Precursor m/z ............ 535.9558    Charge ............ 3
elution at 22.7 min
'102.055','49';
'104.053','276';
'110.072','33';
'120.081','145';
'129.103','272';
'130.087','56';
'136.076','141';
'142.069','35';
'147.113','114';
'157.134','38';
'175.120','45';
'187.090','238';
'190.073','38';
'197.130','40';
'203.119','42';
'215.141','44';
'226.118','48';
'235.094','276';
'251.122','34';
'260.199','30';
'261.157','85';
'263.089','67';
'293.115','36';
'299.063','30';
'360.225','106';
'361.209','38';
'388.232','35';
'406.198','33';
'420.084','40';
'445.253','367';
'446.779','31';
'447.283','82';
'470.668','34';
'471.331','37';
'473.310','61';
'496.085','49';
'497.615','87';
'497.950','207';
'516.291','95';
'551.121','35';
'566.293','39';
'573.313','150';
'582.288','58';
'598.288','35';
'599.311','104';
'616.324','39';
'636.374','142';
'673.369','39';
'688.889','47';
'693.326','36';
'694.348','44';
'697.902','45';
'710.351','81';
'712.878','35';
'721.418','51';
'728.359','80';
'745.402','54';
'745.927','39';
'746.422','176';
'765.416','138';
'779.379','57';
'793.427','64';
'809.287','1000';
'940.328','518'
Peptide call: ELKNDQIEYIVNK
How sure: 0.99
Monoisotopic mass: 1604.8410 Da; Explained intensity: 22%; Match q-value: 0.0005
Peak annotations: 102.055 -> a1, 129.103 -> y1-18, 130.087 -> y1-17, 136.076 -> imm Y, 147.113 -> y1, 215.141 -> a2, 261.157 -> y2, 360.225 -> y3, 473.310 -> y4, 582.288 -> b5-18, 636.374 -> y5, 710.351 -> b6-18, 728.359 -> b6, 765.416 -> y6

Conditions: The study's record names Nitratidesulfovibrio vulgaris str. Hildenborough and Methanococcus maripaludis S2. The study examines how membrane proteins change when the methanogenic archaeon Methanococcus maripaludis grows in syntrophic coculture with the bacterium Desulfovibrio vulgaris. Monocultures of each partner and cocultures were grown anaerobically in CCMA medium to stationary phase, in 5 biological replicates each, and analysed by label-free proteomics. Conditions of this sample: treatment: monoculture; material: whole cells; medium: CCMA medium, anaerobic, 37 °C; time: stationary phase. Enzyme used for proteolysis: trypsin. MS/MS on Orbitrap Exploris 480, fragmentation by HCD.